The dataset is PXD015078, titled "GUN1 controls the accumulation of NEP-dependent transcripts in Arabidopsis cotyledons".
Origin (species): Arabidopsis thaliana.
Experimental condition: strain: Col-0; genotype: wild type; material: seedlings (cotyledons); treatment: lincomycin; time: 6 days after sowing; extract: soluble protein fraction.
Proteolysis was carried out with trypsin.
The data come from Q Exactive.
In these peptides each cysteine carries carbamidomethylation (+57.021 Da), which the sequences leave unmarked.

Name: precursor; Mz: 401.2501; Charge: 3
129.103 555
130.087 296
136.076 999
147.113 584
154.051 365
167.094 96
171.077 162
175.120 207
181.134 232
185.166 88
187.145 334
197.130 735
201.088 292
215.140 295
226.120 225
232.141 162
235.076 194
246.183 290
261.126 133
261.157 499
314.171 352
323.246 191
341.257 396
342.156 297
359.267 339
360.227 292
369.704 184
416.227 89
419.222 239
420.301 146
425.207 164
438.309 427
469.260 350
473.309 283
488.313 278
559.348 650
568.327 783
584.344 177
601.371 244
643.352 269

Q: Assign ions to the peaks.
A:
  147.11 y1
  261.16 y2
  360.23 y3
  473.31 y4
  341.26 b3
  438.31 b4
  601.37 b5
  129.10 y1-H2O
  130.09 y1-NH3
  323.25 b3-H2O
  420.30 b4-H2O
  584.34 b5-NH3
  136.08 immonium Y

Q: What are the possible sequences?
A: KLVPYQIVNK
Confidence in the match: near certain